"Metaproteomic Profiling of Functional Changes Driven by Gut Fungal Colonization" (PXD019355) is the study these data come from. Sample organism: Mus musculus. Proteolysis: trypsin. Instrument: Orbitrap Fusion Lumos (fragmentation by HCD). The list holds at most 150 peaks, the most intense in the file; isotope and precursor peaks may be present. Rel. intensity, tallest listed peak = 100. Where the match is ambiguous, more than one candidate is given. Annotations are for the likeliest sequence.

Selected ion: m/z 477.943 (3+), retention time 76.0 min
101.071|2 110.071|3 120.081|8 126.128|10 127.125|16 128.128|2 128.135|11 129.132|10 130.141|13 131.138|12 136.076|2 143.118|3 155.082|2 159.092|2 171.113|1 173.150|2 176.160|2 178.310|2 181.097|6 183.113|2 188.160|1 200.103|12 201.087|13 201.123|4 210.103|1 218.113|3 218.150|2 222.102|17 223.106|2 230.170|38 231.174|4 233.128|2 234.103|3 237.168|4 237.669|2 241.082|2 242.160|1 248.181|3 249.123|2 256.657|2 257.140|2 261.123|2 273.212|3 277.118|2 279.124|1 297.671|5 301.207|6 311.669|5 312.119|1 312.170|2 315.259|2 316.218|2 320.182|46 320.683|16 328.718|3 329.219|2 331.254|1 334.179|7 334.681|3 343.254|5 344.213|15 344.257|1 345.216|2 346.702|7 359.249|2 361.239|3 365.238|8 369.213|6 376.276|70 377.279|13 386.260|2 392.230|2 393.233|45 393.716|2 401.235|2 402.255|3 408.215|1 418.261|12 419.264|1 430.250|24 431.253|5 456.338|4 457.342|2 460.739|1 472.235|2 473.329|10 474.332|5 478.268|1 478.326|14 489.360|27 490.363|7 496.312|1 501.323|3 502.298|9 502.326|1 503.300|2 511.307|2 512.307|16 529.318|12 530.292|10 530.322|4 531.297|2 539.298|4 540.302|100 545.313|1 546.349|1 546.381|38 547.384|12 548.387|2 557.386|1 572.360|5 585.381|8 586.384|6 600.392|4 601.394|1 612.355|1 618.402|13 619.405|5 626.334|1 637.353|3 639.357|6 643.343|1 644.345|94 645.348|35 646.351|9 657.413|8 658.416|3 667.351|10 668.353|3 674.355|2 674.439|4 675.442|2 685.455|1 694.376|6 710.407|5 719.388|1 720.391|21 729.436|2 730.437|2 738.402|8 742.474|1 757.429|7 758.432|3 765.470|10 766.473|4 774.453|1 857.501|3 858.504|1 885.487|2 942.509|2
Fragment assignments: 110.071 [immonium H], 120.081 [immonium F], 126.128 [reporter ion], 127.125 [reporter ion], 128.128 [reporter ion], 128.135 [reporter ion], 129.132 [reporter ion], 130.141 [reporter ion], 131.138 [reporter ion], 159.092 [immonium W], 230.170 [tag ion], 231.174 [tag ion isotope], 316.218 [a1], 334.179 [b3++], 334.681 [b3++ isotope], 344.213 [b1], 345.216 [b1 isotope], 359.249 [y1-NH3], 376.276 [y1], 377.279 [y1 isotope], 472.235 [b5++], 489.360 [y2], 490.363 [y2 isotope], 502.298 [a2], 503.300 [a2 isotope], 530.292 [b2], 531.297 [b2 isotope], 600.392 [y3-H2O], 601.394 [y3-H2O isotope], 618.402 [y3], 619.405 [y3 isotope], 639.357 [a3], 667.351 [b3], 668.353 [b3 isotope], 765.470 [y4], 766.473 [y4 isotope]
Candidate peptides:
* (+229.16)-NWHFELK(+229.16): confident
Modified residues: a TMT 6/10/11-plex tag on the N-terminus and a TMT 6/10/11-plex tag on K7
Chemical formula: C63[13C]8H104N14[15N]2O15
Theoretical neutral mass: 1430.8076 Da
Explained intensity: 30%
Source protein: Major vault protein (Mvp, Q9EQK5)
Protein positions: 544-550
Precursor neutral mass: 1430.807 Da
Termini: one end was not made by the enzyme
Residues whose order the peaks leave open: none